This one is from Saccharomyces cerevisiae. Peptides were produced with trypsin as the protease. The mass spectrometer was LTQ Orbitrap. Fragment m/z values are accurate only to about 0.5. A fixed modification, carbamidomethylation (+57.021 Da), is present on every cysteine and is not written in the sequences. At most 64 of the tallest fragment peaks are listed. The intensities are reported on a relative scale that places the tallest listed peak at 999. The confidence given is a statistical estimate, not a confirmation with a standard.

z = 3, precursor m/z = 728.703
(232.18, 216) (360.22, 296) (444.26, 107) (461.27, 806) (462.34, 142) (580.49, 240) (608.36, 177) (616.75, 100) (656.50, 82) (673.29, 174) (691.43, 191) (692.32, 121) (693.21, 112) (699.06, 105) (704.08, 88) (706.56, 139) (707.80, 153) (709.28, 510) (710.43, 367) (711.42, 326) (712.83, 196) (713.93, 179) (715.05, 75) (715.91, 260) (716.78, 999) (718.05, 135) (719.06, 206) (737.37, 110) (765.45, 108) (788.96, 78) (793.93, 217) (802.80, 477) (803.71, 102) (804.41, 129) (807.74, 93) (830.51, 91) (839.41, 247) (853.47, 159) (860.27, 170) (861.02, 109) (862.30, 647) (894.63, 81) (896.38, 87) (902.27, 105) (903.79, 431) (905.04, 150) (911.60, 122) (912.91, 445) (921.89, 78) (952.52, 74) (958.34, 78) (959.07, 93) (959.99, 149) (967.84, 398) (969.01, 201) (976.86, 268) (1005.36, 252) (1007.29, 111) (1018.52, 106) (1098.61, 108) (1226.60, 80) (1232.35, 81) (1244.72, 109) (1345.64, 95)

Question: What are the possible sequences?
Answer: SCQMTTPVIDVIQMLTQGR[Label:13C(6)]
Confidence: very strong, 98%
Runners-up: none in contention

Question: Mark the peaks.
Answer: y5 580.49 | y7 839.41 | y8 952.52 | y14^2 788.96 | y16^2 905.04 | b5 608.36 | b6 709.28 | b9 1018.52 | b11^2 616.75 | b12 1345.64 | b12^2 673.29 | b13^2 737.37 | b14^2 802.80 | b14-H2O^2 793.93

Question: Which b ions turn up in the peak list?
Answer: b5, b6, b9, b11, b12, b13 and b14.